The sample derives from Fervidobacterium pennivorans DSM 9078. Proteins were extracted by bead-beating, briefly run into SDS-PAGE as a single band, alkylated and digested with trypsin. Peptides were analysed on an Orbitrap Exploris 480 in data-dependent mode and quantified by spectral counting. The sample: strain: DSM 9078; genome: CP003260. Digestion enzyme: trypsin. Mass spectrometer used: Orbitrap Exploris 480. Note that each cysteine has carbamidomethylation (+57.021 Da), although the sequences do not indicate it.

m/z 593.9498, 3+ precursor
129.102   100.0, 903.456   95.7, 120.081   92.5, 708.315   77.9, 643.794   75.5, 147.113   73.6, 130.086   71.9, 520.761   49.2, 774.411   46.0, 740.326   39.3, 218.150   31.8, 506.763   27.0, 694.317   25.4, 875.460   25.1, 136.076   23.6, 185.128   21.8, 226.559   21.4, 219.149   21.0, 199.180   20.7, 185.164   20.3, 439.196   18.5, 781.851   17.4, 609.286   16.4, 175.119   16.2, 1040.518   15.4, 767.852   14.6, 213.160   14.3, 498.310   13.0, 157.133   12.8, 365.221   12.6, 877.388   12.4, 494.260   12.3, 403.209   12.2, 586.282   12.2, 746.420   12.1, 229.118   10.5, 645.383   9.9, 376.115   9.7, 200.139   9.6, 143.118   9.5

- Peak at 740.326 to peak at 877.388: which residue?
  The difference is 137.062, which corresponds to histidine (H), residue mass 137.059.

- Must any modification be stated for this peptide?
  No modifications to list.

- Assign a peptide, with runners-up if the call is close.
  LIRDFEEHMDEFAK
Conf.: 99%

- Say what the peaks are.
  y1-H2O at 129.102; b7 at 903.456; imm F at 120.081; b11^2+ at 708.315; b10^2+ at 643.794; y1 at 147.113; y1-NH3 at 130.086; b8^2+ at 520.761; b6 at 774.411; y6 at 740.326; y2 at 218.150; a7 at 875.460; a2 at 199.180; y7^2+ at 439.196; b12^2+ at 781.851; y5 at 609.286; b8 at 1040.518; y3 at 365.221; y7 at 877.388; y4 at 494.260; b9^2+ at 586.282; a6 at 746.420; int. MDE at 376.115; y2-H2O at 200.139

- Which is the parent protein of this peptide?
  Oligoendopeptidase F (Ferpe_1520, H9UDJ5), residues 45 to 58.

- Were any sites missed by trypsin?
  Yes, 1: after R3.

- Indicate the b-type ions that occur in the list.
  b6, b7, b8, b9, b10, b11 and b12.

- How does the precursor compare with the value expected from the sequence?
  The m/z calculates to 593.9505, so the error is -1.2 ppm.